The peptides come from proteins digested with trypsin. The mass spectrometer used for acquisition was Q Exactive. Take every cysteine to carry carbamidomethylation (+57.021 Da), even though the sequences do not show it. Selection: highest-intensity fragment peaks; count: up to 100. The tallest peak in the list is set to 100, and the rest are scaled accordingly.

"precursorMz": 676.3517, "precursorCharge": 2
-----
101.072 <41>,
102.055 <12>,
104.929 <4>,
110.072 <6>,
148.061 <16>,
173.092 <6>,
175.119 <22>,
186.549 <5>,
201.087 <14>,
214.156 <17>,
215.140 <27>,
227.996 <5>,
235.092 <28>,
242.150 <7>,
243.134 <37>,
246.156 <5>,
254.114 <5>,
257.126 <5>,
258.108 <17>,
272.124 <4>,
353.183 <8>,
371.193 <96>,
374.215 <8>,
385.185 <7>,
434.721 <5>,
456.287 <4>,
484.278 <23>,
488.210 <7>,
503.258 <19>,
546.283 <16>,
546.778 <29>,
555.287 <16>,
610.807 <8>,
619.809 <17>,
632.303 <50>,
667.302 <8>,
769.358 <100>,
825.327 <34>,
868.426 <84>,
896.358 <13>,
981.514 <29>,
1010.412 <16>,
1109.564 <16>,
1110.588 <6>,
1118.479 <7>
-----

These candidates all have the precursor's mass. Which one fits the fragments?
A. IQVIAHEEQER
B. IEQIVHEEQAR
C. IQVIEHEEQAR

B. The b and y ion matches total 3 for A, 16 for B and 9 for C.

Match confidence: confident
Identified fragments: y1 175.119 | y2 246.156 | y3 374.215 | y4 503.258 | y5 632.303 | y6 769.358 | y6++ 385.185 | y7 868.426 | y7++ 434.721 | y8 981.514 | y9 1109.564 | y9++ 555.287 | y10++ 619.809 | b2 243.134 | b3 371.193 | b4 484.278 | y9-H2O++ 546.283 | y9-NH3++ 546.778 | y10-H2O++ 610.807 | b3-H2O 353.183 | a2 215.140 | QI-CO internal 214.156 | QI internal 242.150 | EQ internal 258.108 | imm Q 101.072 | imm E 102.055 | imm H 110.072